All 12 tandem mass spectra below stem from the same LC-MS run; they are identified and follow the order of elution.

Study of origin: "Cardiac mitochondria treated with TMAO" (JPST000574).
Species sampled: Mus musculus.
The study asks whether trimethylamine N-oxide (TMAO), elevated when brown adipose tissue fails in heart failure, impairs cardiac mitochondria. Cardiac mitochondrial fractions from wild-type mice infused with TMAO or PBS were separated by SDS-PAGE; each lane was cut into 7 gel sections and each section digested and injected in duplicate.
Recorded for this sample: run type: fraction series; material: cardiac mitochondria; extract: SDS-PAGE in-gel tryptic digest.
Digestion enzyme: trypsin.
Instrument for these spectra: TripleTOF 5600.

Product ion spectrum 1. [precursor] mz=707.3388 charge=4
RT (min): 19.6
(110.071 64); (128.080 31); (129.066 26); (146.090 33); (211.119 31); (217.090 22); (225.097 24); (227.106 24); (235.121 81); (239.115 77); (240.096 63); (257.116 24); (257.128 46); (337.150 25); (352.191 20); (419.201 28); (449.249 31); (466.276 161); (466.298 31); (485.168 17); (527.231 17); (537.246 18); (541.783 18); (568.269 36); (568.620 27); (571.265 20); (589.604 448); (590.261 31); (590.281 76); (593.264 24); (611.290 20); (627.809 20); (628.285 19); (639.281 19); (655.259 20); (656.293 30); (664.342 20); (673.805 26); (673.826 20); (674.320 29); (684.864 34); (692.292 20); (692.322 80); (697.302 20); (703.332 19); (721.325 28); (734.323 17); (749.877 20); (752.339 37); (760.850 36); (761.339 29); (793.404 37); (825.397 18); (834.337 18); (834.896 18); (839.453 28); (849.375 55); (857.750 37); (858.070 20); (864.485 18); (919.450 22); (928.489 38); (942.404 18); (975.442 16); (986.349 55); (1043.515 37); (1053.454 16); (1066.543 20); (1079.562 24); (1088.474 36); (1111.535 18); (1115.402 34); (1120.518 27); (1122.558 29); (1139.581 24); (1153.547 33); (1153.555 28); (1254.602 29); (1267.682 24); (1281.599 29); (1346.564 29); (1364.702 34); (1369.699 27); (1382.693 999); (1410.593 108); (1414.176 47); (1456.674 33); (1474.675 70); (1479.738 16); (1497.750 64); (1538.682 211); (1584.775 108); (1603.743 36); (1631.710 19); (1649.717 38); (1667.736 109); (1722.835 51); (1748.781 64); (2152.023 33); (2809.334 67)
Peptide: QQPPHSSSQQHSETQGPEFSRPPPR
Confidence: 90%
Lower-ranked matches: n/a
Calculated monoisotopic mass: 2825.3230 Da; Intensity explained: 19%; Backbone bonds with an ion: 9 of 24; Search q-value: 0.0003
Ion assignments:
* 466.276 = y4
* 1584.775 = y14
* 239.115 = b2-H2O
* 110.071 = immonium H
* 1497.750 = y13
* 240.096 = b2-NH3
* 849.375 = b8
* 257.128 = b2
* 1088.474 = b10-NH3
* 684.864 = y12++
* 2152.023 = y19
* 449.249 = y4-NH3
* 656.293 = b12-H2O++
* 1122.558 = y10-NH3
* 839.453 = y7-NH3
* 337.150 = b3-NH3
* 1139.581 = y10
* 571.265 = b5-NH3
* 541.783 = y9++
* 1111.535 = y20-NH3++
* 1479.738 = y13-H2O

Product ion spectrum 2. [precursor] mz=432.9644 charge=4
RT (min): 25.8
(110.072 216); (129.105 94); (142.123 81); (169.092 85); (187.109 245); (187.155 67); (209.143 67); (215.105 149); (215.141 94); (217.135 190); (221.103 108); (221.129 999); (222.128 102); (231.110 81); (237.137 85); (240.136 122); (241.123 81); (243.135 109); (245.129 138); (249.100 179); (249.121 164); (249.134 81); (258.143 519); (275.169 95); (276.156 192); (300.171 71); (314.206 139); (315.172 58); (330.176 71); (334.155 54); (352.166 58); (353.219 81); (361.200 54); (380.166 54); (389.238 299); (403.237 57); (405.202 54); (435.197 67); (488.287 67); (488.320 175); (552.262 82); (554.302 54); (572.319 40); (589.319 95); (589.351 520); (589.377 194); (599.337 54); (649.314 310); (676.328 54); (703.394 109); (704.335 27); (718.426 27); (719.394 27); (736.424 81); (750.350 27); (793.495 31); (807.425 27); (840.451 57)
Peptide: TLYRSC[+57.0215]MNQSVIEK
Confidence: 85%
Lower-ranked matches: something else [15%]
Calculated monoisotopic mass: 1727.8335 Da; Intensity explained: 17%; Backbone bonds with an ion: 5 of 13; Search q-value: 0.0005
Ion assignments:
* 258.143 = y2-H2O
* 389.238 = y3
* 276.156 = y2
* 703.394 = y6
* 215.141 = b2
* 676.328 = y11++

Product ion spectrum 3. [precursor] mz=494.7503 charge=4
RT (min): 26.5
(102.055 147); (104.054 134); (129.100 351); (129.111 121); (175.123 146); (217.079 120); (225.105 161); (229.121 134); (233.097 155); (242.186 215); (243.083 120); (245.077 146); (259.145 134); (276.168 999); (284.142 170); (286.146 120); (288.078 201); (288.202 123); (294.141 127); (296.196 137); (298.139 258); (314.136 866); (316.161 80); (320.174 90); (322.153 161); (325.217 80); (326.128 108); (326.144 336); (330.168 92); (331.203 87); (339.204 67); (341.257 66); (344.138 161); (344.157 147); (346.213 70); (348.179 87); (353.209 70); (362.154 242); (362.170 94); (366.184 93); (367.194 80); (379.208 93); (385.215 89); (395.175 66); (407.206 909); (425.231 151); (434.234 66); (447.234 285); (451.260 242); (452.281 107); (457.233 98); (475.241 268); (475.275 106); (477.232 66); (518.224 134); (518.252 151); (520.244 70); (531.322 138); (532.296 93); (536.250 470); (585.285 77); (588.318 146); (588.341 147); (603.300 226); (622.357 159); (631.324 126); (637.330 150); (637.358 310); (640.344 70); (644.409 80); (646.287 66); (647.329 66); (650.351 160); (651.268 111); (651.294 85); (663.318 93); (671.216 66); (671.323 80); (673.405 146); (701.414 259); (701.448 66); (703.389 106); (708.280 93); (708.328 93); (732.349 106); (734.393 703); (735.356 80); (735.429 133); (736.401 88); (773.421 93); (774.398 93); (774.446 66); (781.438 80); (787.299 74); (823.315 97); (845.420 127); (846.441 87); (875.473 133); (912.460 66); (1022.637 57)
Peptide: IKVEKPVVEMDGDEMTR
Confidence: 99%
Lower-ranked matches: n/a
Calculated monoisotopic mass: 1974.9754 Da; Intensity explained: 25%; Backbone bonds with an ion: 8 of 16; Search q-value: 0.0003
Ion assignments:
* 276.168 = y2
* 407.206 = y3
* 536.250 = y4
* 326.144 = y5++
* 242.186 = b2
* 102.055 = immonium E
* 296.196 = int(PVV)
* 104.054 = immonium M
* 259.145 = y2-NH3
* 651.268 = y5
* 452.281 = b4-H2O
* 823.315 = y7
* 341.257 = b3
* 1022.637 = b9

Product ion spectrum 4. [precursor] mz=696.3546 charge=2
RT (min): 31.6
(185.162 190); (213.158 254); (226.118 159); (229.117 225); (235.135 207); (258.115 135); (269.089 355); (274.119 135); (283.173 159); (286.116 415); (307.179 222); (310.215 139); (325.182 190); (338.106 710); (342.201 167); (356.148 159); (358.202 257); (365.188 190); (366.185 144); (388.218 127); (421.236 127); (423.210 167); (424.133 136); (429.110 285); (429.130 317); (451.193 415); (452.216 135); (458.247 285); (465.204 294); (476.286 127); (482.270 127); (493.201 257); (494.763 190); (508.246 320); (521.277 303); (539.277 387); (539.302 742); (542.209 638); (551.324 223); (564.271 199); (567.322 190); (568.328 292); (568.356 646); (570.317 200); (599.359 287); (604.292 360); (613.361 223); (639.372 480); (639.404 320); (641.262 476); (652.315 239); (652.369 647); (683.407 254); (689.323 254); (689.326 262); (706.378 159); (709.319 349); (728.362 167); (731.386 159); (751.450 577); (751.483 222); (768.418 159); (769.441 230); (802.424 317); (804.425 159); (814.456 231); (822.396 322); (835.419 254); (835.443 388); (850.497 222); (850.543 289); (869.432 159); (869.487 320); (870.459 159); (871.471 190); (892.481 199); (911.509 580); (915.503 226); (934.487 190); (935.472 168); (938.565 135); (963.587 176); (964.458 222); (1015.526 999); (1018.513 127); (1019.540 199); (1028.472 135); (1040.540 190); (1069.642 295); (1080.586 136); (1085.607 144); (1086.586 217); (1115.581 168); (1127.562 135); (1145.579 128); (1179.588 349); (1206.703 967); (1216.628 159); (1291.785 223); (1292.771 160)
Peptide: LVEDLIQESM[+15.9949]AK
Confidence: 90%
Lower-ranked matches: n/a
Calculated monoisotopic mass: 1390.7014 Da; Intensity explained: 9%; Backbone bonds with an ion: 7 of 11; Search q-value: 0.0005
Ion assignments:
* 709.319 = y6
* 822.396 = y7
* 213.158 = b2
* 683.407 = b6
* 570.317 = b5
* 185.162 = a2
* 365.188 = y3
* 935.472 = y8
* 342.201 = b3
* 452.216 = y4
* 388.218 = y4-CH4SO

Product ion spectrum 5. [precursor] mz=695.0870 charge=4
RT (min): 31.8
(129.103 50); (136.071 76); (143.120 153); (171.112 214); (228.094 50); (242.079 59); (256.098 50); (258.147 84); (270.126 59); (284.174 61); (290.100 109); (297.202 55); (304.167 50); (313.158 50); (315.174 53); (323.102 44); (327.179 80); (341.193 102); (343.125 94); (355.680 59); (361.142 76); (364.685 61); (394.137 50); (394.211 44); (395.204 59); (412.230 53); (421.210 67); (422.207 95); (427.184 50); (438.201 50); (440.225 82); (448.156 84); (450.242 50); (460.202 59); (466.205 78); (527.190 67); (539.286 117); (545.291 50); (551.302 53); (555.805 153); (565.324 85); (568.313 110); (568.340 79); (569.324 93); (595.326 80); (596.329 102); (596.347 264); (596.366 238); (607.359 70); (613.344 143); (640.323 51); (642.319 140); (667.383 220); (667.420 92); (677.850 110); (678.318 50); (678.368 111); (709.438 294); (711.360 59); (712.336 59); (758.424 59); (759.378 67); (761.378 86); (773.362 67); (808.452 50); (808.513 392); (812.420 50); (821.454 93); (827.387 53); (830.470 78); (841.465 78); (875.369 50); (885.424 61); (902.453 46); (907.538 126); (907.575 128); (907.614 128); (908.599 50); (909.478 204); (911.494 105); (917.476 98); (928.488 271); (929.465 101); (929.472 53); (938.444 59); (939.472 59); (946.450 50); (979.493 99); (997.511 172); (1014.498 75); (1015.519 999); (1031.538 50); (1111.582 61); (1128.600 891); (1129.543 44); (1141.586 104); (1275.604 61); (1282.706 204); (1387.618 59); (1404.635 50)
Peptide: VASSDASNIEASIKEEDNSYVINGHK
Confidence: 90%
Lower-ranked matches: n/a
Calculated monoisotopic mass: 2776.3151 Da; Intensity explained: 16%; Backbone bonds with an ion: 12 of 25; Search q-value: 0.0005
Ion assignments:
* 667.383 = y6
* 171.112 = b2
* 143.120 = a2
* 568.313 = y5
* 341.193 = y3
* 917.476 = y8
* 258.147 = b3
* 1014.498 = y9-NH3
* 284.174 = y2
* 1275.604 = y11
* 460.202 = b5
* 1387.618 = y12-NH3
* 551.302 = y5-NH3
* 827.387 = b9-H2O
* 438.201 = y4-NH3
* 450.242 = y8-H2O++
* 1031.538 = y9
* 129.103 = y1-H2O
* 1404.635 = y12
* 902.453 = y16++
* 1129.543 = y10-NH3

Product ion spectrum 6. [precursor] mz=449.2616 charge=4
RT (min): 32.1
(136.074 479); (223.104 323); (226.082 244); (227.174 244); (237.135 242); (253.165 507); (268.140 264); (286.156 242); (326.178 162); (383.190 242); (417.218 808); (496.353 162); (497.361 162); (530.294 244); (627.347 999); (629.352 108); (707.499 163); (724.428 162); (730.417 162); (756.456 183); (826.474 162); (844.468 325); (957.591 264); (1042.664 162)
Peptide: ILIRPLYSNPPLNGAR
Confidence: 90%
Lower-ranked matches: n/a
Calculated monoisotopic mass: 1793.0312 Da; Intensity explained: 42%; Backbone bonds with an ion: 5 of 15; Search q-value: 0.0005
Ion assignments:
* 627.347 = y6
* 417.218 = y4
* 136.074 = immonium Y
* 227.174 = b2
* 530.294 = y5
* 496.353 = b4

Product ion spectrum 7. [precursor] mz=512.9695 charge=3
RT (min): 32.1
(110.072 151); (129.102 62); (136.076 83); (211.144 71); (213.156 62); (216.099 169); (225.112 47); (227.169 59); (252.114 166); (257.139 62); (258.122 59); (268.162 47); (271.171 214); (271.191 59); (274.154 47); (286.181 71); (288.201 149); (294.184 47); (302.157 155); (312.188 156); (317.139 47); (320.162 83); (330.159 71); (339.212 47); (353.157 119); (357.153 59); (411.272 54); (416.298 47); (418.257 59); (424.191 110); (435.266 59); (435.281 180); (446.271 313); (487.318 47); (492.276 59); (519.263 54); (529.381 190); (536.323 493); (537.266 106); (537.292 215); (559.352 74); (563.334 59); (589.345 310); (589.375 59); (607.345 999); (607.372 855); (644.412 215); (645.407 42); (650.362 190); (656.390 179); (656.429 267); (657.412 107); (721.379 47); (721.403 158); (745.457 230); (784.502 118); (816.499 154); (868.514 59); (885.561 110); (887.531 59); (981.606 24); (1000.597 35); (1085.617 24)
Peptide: HNTALLAATDLLKR
Confidence: 90%
Lower-ranked matches: n/a
Calculated monoisotopic mass: 1535.8784 Da; Intensity explained: 20%; Backbone bonds with an ion: 8 of 13; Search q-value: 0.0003
Ion assignments:
* 745.457 = y6
* 644.412 = y5
* 650.362 = b6
* 529.381 = y4
* 721.403 = b7
* 816.499 = y7
* 110.072 = immonium H
* 353.157 = b3
* 424.191 = b4
* 435.266 = y8-H2O++
* 887.531 = y8
* 519.263 = b5-H2O
* 416.298 = y3

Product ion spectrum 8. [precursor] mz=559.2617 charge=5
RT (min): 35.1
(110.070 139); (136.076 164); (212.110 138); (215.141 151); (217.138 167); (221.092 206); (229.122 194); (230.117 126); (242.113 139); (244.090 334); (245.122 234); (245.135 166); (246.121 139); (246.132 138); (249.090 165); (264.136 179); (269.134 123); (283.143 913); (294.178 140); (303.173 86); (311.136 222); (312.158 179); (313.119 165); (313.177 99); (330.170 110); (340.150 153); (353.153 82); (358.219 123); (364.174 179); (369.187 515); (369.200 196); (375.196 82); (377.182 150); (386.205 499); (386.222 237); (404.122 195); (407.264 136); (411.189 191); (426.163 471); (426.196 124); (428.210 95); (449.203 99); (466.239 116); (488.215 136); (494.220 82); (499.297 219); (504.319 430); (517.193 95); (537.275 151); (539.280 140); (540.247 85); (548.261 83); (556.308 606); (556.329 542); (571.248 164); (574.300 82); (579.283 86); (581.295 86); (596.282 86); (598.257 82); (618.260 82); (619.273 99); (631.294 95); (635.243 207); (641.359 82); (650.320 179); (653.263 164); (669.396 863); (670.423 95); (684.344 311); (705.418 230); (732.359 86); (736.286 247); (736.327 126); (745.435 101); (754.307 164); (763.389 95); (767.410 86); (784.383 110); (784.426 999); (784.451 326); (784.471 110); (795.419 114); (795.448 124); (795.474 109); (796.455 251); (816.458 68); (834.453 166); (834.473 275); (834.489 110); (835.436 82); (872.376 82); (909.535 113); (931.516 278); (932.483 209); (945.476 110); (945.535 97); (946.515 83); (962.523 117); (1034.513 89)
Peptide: M[+15.9949]TPSGYTLDQC[+57.0215]IQTGVDNPGHPFIK
Confidence: 90%
Lower-ranked matches: n/a
Calculated monoisotopic mass: 2791.2946 Da; Intensity explained: 12%; Backbone bonds with an ion: 7 of 24; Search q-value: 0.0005
Ion assignments:
* 504.319 = y4
* 736.286 = b7-H2O
* 635.243 = b6-H2O
* 221.092 = a2
* 249.090 = b2
* 754.307 = b7
* 136.076 = immonium Y
* 653.263 = b6
* 110.070 = immonium H
* 407.264 = y3
* 426.196 = b5-CH4SO
* 795.448 = y7
* 375.196 = y10+++

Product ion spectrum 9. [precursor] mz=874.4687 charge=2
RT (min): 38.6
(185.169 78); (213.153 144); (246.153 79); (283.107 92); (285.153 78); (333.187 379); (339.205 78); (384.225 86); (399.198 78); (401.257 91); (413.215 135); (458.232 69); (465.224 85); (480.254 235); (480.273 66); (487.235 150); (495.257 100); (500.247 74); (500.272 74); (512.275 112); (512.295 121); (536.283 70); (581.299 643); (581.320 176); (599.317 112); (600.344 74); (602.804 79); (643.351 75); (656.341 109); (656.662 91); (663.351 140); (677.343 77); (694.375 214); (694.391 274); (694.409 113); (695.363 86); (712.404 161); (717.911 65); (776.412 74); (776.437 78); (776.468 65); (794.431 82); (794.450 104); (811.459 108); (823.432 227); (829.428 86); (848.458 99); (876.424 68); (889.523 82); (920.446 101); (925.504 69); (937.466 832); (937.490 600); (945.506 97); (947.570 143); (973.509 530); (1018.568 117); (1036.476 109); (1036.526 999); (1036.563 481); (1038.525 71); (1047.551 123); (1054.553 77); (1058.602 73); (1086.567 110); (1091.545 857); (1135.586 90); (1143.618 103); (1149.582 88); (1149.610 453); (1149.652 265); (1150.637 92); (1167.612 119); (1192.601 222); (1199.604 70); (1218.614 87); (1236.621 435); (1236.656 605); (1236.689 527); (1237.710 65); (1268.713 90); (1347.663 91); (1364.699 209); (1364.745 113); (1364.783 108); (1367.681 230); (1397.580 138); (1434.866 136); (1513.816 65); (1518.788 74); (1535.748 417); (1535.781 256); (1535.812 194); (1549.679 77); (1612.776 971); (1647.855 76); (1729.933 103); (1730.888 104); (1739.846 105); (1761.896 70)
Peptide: VIGNQSLVNELTFSAR
Confidence: 99%
Lower-ranked matches: n/a
Calculated monoisotopic mass: 1746.9264 Da; Intensity explained: 37%; Backbone bonds with an ion: 12 of 15; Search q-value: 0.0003
Ion assignments:
* 1036.526 = y9
* 937.466 = y8
* 581.299 = y5
* 1236.656 = y11
* 1149.610 = y10
* 333.187 = y3
* 694.391 = y6
* 1535.781 = y14
* 480.254 = y4
* 823.432 = y7
* 1364.699 = y12
* 712.404 = b7
* 413.215 = int(IGNQ)
* 1167.612 = b11
* 512.275 = b5
* 599.317 = b6
* 811.459 = b8
* 794.450 = b8-NH3
* 920.446 = y8-NH3
* 495.257 = b5-NH3
* 1347.663 = y12-NH3
* 384.225 = b4
* 695.363 = b7-NH3
* 246.153 = y2
* 285.153 = int(IGN)
* 1054.553 = b10
* 925.504 = b9

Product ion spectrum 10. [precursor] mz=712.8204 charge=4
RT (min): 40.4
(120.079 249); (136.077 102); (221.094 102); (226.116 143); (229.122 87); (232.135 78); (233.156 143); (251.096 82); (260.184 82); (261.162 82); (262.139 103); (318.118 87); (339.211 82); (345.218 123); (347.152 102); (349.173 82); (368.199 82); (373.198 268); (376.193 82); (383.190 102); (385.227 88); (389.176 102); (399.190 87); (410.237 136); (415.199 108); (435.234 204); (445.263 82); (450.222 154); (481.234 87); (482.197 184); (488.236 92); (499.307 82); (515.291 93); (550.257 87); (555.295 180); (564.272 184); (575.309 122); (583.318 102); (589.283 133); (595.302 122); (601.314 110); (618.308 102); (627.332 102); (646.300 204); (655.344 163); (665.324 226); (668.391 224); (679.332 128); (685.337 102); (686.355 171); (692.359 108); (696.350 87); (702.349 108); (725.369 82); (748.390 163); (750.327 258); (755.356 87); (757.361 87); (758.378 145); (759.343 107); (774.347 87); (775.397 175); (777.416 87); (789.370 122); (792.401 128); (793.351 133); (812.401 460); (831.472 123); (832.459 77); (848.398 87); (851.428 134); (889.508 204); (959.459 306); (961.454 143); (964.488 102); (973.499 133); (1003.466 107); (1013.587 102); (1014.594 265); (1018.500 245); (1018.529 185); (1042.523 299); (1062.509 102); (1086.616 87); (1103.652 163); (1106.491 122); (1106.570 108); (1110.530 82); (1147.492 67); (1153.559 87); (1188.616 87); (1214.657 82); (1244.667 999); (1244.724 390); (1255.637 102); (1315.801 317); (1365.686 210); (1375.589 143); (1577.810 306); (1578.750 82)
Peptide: LDWSHNFTNM[+15.9949]LGYTDPQFTELM[+15.9949]R
Confidence: 90%
Lower-ranked matches: n/a
Calculated monoisotopic mass: 2847.2633 Da; Intensity explained: 14%; Backbone bonds with an ion: 7 of 22; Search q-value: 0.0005
Ion assignments:
* 812.401 = y6
* 120.079 = immonium F
* 665.324 = y5
* 435.234 = y3
* 564.272 = y4
* 748.390 = y6-CH4SO
* 1375.589 = b11
* 973.499 = y8-CH4SO
* 415.199 = b3
* 136.077 = immonium Y
* 229.122 = b2

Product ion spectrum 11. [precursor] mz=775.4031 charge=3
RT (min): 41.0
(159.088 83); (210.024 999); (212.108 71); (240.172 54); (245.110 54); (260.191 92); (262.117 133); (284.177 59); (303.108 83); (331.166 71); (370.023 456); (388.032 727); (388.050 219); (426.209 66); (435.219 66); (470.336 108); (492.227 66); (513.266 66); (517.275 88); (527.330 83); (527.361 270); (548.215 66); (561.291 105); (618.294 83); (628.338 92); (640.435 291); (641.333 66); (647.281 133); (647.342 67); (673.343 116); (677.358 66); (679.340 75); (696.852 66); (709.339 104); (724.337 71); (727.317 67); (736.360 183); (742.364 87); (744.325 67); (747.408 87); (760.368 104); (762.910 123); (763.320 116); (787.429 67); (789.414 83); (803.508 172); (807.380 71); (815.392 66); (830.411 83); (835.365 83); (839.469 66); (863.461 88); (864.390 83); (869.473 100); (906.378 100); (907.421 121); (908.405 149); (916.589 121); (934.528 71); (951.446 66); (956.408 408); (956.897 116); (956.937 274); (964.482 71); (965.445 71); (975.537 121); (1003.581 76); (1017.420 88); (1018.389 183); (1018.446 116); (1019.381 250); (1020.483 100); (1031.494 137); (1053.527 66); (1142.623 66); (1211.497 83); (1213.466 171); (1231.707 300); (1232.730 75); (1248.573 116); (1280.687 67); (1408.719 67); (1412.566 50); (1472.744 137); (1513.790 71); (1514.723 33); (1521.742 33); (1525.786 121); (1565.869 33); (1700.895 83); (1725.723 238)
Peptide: AC[+57.0215]ASTGVIM[+15.9949]SVNNSLYLGPILK
Confidence: 90%
Lower-ranked matches: n/a
Calculated monoisotopic mass: 2323.1916 Da; Intensity explained: 16%; Backbone bonds with an ion: 10 of 21; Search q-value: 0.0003
Ion assignments:
* 1231.707 = y11
* 640.435 = y6
* 527.361 = y5
* 803.508 = y7
* 647.281 = b7
* 916.589 = y8
* 470.336 = y4
* 760.368 = b8
* 742.364 = b8-H2O
* 303.108 = b3
* 548.215 = b6
* 839.469 = y15++

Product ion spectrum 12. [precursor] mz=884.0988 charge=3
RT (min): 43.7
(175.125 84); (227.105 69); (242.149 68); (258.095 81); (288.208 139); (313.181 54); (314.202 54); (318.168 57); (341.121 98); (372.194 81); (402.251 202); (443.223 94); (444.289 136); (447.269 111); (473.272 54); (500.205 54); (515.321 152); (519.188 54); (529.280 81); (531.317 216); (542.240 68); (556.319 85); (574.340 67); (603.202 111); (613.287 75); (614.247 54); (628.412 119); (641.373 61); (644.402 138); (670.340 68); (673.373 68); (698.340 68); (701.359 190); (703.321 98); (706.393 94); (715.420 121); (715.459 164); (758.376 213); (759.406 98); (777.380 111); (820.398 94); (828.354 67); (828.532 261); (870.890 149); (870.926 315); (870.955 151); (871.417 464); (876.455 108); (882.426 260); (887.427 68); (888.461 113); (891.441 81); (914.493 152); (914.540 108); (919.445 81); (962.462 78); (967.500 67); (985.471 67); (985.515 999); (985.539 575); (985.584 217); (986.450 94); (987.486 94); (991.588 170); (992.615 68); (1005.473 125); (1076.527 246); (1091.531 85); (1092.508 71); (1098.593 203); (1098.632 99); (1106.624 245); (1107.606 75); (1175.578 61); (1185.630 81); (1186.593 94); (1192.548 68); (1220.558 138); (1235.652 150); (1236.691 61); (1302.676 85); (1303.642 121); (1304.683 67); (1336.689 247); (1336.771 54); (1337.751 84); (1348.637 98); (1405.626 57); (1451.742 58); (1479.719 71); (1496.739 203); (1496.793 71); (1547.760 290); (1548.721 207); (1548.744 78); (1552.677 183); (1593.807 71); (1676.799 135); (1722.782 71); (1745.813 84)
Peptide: QLFALSC[+57.0215]AAEEQGM[+15.9949]LPEDLSGVIR
Confidence: 99%
Lower-ranked matches: n/a
Calculated monoisotopic mass: 2649.2778 Da; Intensity explained: 25%; Backbone bonds with an ion: 15 of 23; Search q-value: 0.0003
Ion assignments:
* 985.539 = y9
* 871.417 = y16-H2O++
* 531.317 = y5
* 1552.677 = b14
* 288.208 = y2
* 644.402 = y6
* 1220.558 = b11
* 444.289 = y4
* 888.461 = y8
* 1098.632 = y10
* 1348.637 = b12
* 443.223 = b4-NH3
* 820.398 = b7
* 1302.676 = y12
* 556.319 = b5-NH3
* 1091.531 = b10
* 1745.813 = b16-NH3
* 372.194 = b3-NH3
* 891.441 = b8
* 962.462 = b9
* 242.149 = b2
* 542.240 = int(PEDLS)
* 1405.626 = b13